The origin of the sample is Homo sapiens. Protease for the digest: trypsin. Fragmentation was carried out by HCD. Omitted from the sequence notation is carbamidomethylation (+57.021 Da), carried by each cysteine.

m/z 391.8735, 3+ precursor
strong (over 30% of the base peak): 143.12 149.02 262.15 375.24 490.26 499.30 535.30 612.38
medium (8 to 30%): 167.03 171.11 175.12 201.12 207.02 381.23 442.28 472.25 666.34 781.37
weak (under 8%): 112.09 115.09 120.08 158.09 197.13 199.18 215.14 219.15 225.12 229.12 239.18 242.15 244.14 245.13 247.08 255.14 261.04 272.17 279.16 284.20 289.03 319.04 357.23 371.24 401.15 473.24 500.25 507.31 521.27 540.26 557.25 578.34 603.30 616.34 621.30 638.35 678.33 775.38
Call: Q[+0.9840]LRPGMDLSR - 99%
Mods: deamidation on Q1
Chemical formula: C48H84N16O16S
Monoisotopic mass: 1172.5972 Da
Error: +1.3 ppm
Share of listed intensity explained: 52%
Backbone bonds with an ion: 7 of 9
Observed mass: 1172.599 Da
Matched peaks: 535.30 b5-H2O; 490.26 y4; 375.24 y3; 262.15 y2; 381.23 b3-H2O; 781.37 b7-H2O; 666.34 b6-H2O; 175.12 y1; 201.12 internal LS; 472.25 y4-H2O; 371.24 a3; 401.15 internal PGMD; 245.13 y2-NH3; 158.09 y1-NH3; 357.23 y3-H2O; 678.33 y6; 229.12 internal DL; 621.30 y5; 247.08 internal MD; 775.38 y7; 215.14 a2; 112.09 imm(R-NH3); 244.14 y2-H2O; 603.30 y5-H2O; 500.25 b9 2+; 225.12 b2-H2O
Probable second peptide in the scan: AVLGAVPR/2 at m/z 391.75, with 171.11 b2; 272.17 y2; 284.20 b3; 442.28 y4; 499.30 y5; 612.38 y6